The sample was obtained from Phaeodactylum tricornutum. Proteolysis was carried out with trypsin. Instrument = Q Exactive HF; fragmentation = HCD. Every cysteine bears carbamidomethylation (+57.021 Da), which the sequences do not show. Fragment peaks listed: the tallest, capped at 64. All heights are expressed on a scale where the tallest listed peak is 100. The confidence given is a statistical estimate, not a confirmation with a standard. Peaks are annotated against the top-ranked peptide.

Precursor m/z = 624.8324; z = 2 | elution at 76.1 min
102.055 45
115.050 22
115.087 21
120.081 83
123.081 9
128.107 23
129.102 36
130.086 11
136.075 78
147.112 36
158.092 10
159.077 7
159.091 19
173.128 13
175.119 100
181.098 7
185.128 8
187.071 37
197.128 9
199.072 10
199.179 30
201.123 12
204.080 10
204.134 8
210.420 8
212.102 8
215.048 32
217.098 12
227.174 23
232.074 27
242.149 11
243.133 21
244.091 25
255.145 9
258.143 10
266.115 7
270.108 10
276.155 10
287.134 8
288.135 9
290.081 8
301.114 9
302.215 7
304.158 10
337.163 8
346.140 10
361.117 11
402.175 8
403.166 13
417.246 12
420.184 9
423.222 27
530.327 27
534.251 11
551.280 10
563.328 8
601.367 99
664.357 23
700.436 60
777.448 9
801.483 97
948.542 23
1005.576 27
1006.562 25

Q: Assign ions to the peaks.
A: 175.12 y1 +R | 304.16 y2 +E | 417.25 y3 +L | 530.33 y4 +L | 601.37 y5 +A | 700.44 y6 +V | 801.48 y7 +T | 948.54 y8 +F | 1005.58 y9 +G | 115.05 b2 +GG | 244.09 b3 +E | 301.11 b4 +G | 158.09 y1-17 | 287.13 y2-17 | 159.08 int. GE-28 | 173.13 int. TV-28 | 185.13 int. AL | 187.07 int. GE | 199.18 int. LL-28 | 201.12 int. TV | 227.17 int. LL | 243.13 int. LE | 102.06 imm(E) | 120.08 imm(F)

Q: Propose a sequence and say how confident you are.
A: GGEGFTVALLER (0.99)
Probably mixed in: ACELLLQFEK (2+, m/z 625.83): 147.11 y1 | 232.07 b2 | 276.16 y2 | 361.12 b3 | 423.22 y3 | 551.28 y4 | 777.45 y6